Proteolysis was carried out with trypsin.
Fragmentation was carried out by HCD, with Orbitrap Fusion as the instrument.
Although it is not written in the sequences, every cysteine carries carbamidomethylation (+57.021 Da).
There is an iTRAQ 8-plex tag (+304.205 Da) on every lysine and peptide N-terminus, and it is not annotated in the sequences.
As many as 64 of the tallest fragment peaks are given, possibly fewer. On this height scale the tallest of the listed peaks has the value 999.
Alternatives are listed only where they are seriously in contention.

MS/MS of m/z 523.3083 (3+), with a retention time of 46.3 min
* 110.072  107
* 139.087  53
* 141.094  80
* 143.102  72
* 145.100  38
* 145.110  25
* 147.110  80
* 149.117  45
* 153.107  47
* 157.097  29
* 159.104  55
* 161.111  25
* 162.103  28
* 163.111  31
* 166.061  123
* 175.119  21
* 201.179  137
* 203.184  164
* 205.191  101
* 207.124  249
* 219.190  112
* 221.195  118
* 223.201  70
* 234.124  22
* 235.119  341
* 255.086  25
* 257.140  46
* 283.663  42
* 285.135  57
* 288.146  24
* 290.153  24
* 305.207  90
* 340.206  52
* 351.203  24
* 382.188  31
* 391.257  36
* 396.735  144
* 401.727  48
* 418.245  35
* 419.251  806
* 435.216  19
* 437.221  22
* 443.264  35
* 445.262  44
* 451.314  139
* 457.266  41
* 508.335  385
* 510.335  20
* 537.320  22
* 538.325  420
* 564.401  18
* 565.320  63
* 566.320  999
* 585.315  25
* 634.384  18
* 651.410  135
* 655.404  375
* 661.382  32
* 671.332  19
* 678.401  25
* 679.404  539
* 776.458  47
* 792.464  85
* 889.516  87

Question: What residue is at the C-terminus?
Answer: That is lysine (K).

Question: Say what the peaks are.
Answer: 451.314 -> y1, 508.335 -> y2, 655.404 -> y3, 792.464 -> y4, 396.735 -> y4++, 889.516 -> y5, 445.262 -> y5++, 419.251 -> b1, 566.320 -> b2, 679.404 -> b3, 776.458 -> b4, 457.266 -> b5++, 391.257 -> a1, 538.325 -> a2, 651.410 -> a3, 207.124 -> PH-CO internal, 235.119 -> PH internal, 257.140 -> HF-CO internal, 285.135 -> HF internal, 382.188 -> PHF internal, 110.072 -> imm. H

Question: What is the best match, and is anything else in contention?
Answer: NFLPHFGK (confidence 0.99)

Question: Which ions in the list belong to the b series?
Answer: b1, b2, b3, b4 and b5.

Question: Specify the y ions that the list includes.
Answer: y1, y2, y3, y4 and y5.

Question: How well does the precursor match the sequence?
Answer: The computed m/z is 523.3117; the error is therefore -6.5 ppm.